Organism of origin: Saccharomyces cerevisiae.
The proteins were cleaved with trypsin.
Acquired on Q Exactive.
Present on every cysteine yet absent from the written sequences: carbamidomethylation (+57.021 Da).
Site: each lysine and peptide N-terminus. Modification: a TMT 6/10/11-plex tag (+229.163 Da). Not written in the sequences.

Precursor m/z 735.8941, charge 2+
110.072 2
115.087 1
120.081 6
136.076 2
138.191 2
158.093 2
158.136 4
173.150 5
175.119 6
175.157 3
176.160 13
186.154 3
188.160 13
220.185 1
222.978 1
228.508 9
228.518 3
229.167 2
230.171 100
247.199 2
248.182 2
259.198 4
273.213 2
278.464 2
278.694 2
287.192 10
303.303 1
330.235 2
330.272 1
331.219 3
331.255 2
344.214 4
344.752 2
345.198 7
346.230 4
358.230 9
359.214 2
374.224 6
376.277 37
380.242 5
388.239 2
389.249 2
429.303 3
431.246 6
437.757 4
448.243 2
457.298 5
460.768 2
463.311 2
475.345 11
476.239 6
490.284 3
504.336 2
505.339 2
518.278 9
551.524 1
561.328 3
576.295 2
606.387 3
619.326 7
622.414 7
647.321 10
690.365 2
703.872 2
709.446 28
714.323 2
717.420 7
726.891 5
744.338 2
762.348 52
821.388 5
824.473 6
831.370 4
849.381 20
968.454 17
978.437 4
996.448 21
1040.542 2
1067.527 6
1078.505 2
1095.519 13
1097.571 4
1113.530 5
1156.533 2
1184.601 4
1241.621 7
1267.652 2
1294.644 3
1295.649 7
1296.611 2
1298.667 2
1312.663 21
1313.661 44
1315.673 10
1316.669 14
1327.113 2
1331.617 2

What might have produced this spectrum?
  GSGSEDSFVK (firm, 99%)

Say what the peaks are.
230.171,intact tag
762.348,b6
376.277,y1
709.446,y4
996.448,b8
849.381,b7
968.454,a8
1095.519,b9
475.345,y2
647.321,b5
287.192,b1
518.278,b4
622.414,y3
619.326,a5
120.081,imm(F)
1067.527,a9
824.473,y5
431.246,b3
374.224,b2
726.891,parent-H2O++
821.388,a7
346.230,a2
1184.601,y9
259.198,a1
831.370,b7-H2O
978.437,b8-H2O
1097.571,y8
490.284,a4
744.338,b6-H2O
1040.542,y7

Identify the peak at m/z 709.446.
Identity of m/z 709.446: y4 - the last 4 residues (SFVK), charge 1+.

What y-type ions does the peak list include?
y1, y2, y3, y4, y5, y7, y8 and y9.

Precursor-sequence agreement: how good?
We calculate m/z 735.8957, so the error is -2.1 ppm.